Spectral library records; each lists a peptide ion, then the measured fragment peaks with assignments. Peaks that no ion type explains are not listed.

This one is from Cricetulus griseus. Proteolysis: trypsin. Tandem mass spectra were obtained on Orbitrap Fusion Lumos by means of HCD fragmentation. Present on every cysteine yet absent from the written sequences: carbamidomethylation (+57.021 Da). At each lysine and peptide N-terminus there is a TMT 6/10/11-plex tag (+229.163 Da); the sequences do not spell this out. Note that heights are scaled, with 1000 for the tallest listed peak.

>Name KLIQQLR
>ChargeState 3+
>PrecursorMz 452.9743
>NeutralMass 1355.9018
peak_mz  abundance  Annotation
158.092  279  y(1)-NH3
175.119  1000  y(1)
230.170  971  tag ion
271.176  132  y(2)-NH3
288.203  112  y(2)
294.218  362  b(1)++
350.760  617  b(2)++
355.234  55  internal LIQ
370.209  67  internal IQQ
399.235  49  y(3)-NH3
407.302  890  b(3)++
416.262  110  y(3)
471.331  840  b(4)++
483.293  51  internal LIQQ
526.849  76  b(5)-NH3++
527.294  72  y(4)-NH3
527.349  82  b(5)-NH3++ isotope
535.361  410  b(5)++
544.320  224  y(4)
587.428  84  b(1)
657.404  268  y(5)
700.512  50  b(2)
770.489  427  y(6)
813.598  73  b(3)
941.655  92  b(4)
END
Confidence: very strong

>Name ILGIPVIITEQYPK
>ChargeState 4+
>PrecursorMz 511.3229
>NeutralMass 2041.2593
peak_mz  abundance  Annotation
136.076  492  imm. Y
169.133  74  internal PV-CO
187.144  11  internal IT-CO
197.128  152  internal PV
199.180  44  internal II-CO
203.102  33  internal TE-CO
215.139  20  internal IT
227.175  16  internal II
230.170  172  tag ion
231.097  69  internal TE
237.168  282  y(2)++
240.097  31  internal EQ-H2O
258.109  28  internal EQ
264.134  12  internal QY-CO
284.196  11  internal LGI
292.129  12  internal QY
310.212  161  internal IPV
315.259  62  a(1)
328.223  14  internal IIT
343.254  116  b(1)
359.157  27  internal TEQ
376.276  306  y(1)
423.295  31  internal IPVI
456.338  94  b(2)
472.240  13  internal ITEQ
473.328  1000  y(2)
513.360  604  b(3)
524.344  23  internal PVIIT
598.449  141  a(4)
618.382  16  y(3)-H2O
626.444  622  b(4)
636.392  66  y(3)
653.387  17  internal PVIITE
723.500  12  b(5)
747.425  26  y(4)-NH3
764.452  25  y(4)
794.571  15  a(6)
822.565  320  b(6)
907.651  12  a(7)
935.648  123  b(7)
994.538  26  y(6)
1048.729  11  b(8)
END
Confidence: very strong

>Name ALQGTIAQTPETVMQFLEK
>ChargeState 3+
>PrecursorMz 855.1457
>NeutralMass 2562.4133
peak_mz  abundance  Annotation
120.081  234  imm. F
173.128  41  internal TV-CO
197.129  74  internal TI-H2O
199.108  99  internal TP
200.103  77  internal AQ
201.123  70  internal TV
215.139  49  internal TI
227.103  180  internal PE
230.170  1000  tag ion
260.107  79  internal MQ
273.213  79  a(1)
301.151  50  internal AQT
301.208  93  b(1)
310.140  385  internal TPE-H2O
328.151  168  internal TPE
376.277  601  y(1)
414.291  135  b(2)
487.309  50  y(2)-H2O
505.320  322  y(2)
542.350  152  b(3)
599.372  206  b(4)
618.403  314  y(3)
672.423  86  a(5)
682.409  229  b(5)-H2O
700.420  592  b(5)
765.472  323  y(4)
785.508  78  a(6)
795.494  75  b(6)-H2O
813.504  416  b(6)
867.507  43  b(7)-NH3
875.520  46  y(5)-H2O
876.508  77  y(5)-NH3
884.541  411  b(7)
893.530  143  y(5)
984.605  52  a(8)
1012.600  323  b(8)
1024.572  216  y(6)
1085.655  53  a(9)
1095.636  42  b(9)-H2O
1113.648  348  b(9)
1123.635  43  y(7)
1224.687  43  y(8)
1450.783  126  y(10)
END
Confidence: very strong

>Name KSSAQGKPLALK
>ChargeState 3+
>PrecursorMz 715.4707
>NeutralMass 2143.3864
peak_mz  abundance  Annotation
230.170  1000  tag ion
376.276  418  y(1)
489.361  72  y(2)
559.433  135  a(1)
560.398  140  y(3)
587.430  260  b(1)
687.938  401  b(7)++
770.534  409  y(5)
779.495  76  y(11)++
793.002  113  b(9)++
828.523  93  b(10)++
960.589  117  b(5)
END
Confidence: very strong